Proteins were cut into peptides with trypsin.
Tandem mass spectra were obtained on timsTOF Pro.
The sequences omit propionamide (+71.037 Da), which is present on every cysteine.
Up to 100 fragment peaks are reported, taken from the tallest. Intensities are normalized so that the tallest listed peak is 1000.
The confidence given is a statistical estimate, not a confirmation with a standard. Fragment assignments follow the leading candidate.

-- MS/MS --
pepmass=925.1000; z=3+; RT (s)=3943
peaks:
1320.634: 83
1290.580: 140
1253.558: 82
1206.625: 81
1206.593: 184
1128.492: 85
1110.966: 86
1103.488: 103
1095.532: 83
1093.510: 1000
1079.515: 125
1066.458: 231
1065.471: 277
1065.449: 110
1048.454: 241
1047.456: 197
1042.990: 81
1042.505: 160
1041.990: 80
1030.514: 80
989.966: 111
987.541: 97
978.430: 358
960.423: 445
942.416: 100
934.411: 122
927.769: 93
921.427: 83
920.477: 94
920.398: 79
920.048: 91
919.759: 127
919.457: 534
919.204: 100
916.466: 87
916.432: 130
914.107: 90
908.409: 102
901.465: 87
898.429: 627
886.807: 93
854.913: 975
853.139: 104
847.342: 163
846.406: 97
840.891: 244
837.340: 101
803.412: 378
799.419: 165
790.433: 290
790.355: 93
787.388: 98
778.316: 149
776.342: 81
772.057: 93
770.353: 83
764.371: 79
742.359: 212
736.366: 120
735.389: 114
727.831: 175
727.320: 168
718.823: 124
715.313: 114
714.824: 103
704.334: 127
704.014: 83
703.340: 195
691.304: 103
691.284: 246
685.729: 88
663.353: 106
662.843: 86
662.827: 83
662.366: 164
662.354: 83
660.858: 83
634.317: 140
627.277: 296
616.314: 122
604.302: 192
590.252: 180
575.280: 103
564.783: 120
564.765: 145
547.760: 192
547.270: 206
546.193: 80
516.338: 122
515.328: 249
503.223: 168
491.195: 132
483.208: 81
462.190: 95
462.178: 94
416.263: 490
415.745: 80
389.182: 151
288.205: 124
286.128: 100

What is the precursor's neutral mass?
Subtract 1.00728 from the m/z and multiply the result by 3: 2772.278 Da.

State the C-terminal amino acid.
R, arginine.

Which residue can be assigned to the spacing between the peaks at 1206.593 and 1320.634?
The gap comes to 114.041. The residue that fits is asparagine (N), residue mass 114.043.

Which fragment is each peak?
y2 at 288.205, PQY internal at 389.182, y3 at 416.263, b3 at 462.178, CTQS internal at 491.195, PQYN internal at 503.223, y4 at 515.328, y8++ at 547.270, y5 at 662.366, b5 at 691.284, y11++ at 742.359, b6 at 778.316, PQYNIC internal at 790.355, y6 at 790.433, y13-NH3++ at 846.406, b7-H2O at 847.342, y13++ at 854.913, y14++ at 898.429, y7-H2O at 901.465, y7 at 919.457, b8-H2O at 960.423, b8 at 978.430, y16-NH3++ at 989.966, y17++ at 1041.990, b9-H2O at 1047.456, b9-NH3 at 1048.454, b9 at 1065.471, y8 at 1093.510, y9 at 1206.593, b11 at 1290.580, y10 at 1320.634

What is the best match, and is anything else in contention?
{"WTCTQSSISPQYNICEQM[+15.9949]VQIR": "99%"}

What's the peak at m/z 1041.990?
The ion observed at m/z 1041.990 is y17++. It represents the last 17 residues (SSISPQYNICEQMVQIR), charge 2+.

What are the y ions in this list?
y2, y3, y4, y5, y6, y7, y8, y9, y10, y11, y13, y14 and y17.